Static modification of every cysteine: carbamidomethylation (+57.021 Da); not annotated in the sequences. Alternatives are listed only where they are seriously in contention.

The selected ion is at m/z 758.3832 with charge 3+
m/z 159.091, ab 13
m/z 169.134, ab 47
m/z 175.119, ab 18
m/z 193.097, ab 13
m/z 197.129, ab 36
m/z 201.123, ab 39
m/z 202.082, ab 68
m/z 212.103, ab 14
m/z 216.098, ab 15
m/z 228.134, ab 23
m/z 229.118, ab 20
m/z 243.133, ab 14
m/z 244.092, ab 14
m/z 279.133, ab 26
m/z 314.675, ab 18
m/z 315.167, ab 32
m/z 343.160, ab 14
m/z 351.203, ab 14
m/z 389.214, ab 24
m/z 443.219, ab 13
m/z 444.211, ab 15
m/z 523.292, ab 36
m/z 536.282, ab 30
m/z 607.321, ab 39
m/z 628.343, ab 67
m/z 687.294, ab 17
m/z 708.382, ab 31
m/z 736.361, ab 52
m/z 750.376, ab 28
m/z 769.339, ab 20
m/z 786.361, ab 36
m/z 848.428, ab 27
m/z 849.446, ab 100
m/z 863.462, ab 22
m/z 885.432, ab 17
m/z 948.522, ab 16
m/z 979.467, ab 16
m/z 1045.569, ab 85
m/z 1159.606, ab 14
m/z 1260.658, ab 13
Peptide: SNLEDQVVQTNPVLEAFGNAK (99%)
Mods: none
Elemental formula: C98H157N27O35
Monoisotopic mass: 2272.1335 Da
Error: -2.5 ppm
Matched intensity: 72%
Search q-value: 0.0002
Protein match: Myosin heavy chain, muscle (PSYICH_LOCUS1747, A0A9P0CBR1)
Position in protein: 213-233
Protein's organism: Psylliodes chrysocephalus
Residues whose order the peaks leave open: S1-N2, D5-Q6, G18-K21
Matched peaks:
m/z 159.091, ab 13, id ?
m/z 169.134, ab 47, id internal PV-CO
m/z 175.119, ab 18, id ?
m/z 193.097, ab 13, id ?
m/z 197.129, ab 36, id internal PV
m/z 201.123, ab 39, id y2-NH3
m/z 202.082, ab 68, id b2
m/z 212.103, ab 14, id internal NP
m/z 216.098, ab 15, id internal TN
m/z 228.134, ab 23, id internal NL
m/z 229.118, ab 20, id ?
m/z 243.133, ab 14, id internal LE
m/z 244.092, ab 14, id internal DQ
m/z 279.133, ab 26, id ?
m/z 314.675, ab 18, id ?
m/z 315.167, ab 32, id b3
m/z 343.160, ab 14, id internal DQV
m/z 351.203, ab 14, id ?
m/z 389.214, ab 24, id y4
m/z 443.219, ab 13, id ?
m/z 444.211, ab 15, id b4
m/z 523.292, ab 36, id y10++
m/z 536.282, ab 30, id y5
m/z 607.321, ab 39, id y6
m/z 628.343, ab 67, id ?
m/z 687.294, ab 17, id b6
m/z 708.382, ab 31, id ?
m/z 736.361, ab 52, id y7
m/z 750.376, ab 28, id ?
m/z 769.339, ab 20, id b7-NH3
m/z 786.361, ab 36, id b7
m/z 848.428, ab 27, id ?
m/z 849.446, ab 100, id y8
m/z 863.462, ab 22, id ?
m/z 885.432, ab 17, id b8
m/z 948.522, ab 16, id y9
m/z 979.467, ab 16, id ?
m/z 1045.569, ab 85, id y10
m/z 1159.606, ab 14, id y11
m/z 1260.658, ab 13, id y12

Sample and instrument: Organism(s): Psylliodes chrysocephalus. Conditions of this sample: material: whole body, adult females (pool of 4). The protease here was trypsin. Which instrument and fragmentation? Q Exactive and HCD.